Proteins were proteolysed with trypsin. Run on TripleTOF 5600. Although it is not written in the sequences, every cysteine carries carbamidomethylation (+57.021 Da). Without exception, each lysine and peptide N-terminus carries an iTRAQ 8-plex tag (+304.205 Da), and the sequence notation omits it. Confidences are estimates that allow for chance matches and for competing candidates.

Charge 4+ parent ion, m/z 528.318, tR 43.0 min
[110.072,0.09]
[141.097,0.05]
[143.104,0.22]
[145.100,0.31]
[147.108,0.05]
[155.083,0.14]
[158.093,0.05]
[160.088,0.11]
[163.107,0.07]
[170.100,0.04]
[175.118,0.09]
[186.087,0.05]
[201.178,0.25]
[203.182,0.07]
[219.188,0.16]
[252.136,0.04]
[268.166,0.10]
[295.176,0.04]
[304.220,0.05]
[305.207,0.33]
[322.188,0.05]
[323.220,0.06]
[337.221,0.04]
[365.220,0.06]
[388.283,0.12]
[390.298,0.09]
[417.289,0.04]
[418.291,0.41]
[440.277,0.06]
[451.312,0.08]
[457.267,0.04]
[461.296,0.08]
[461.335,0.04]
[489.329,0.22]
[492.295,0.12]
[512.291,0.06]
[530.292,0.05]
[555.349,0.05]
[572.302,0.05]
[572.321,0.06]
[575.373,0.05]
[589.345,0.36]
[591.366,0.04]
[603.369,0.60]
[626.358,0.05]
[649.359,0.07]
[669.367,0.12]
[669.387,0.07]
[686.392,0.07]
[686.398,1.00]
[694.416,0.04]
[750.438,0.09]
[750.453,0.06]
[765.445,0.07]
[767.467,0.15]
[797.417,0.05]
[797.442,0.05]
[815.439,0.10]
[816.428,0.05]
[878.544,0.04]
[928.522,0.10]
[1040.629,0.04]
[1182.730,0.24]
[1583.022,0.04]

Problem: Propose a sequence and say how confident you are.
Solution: IANFKIEPPGLFR, probability 0.99

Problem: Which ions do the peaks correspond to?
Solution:
mz,ion
175.118,y1
322.188,y2
492.295,y4
589.345,y5
295.176,y5 2+
686.398,y6
815.439,y7
928.522,y8
418.291,b1
489.329,b2
603.369,b3
750.438,b4
1182.730,b5
158.093,y1-NH3
572.321,y5-NH3
669.367,y6-NH3
797.442,y7-H2O
390.298,a1
461.335,a2
575.373,a3
155.083,internal PG
186.087,internal AN
268.166,internal PGL
365.220,internal PPGL
694.416,internal NFK

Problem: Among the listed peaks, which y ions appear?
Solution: y1, y2, y4, y5, y6, y7 and y8.

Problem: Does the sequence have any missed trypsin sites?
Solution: Cleavage was missed after K5, for a total of 1.

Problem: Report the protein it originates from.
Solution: DNA topoisomerase 1 (Top1, Q04750), residues 352 to 364.

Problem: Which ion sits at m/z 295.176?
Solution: m/z 295.176 is y5 2+: the last 5 residues (PGLFR), charge 2+.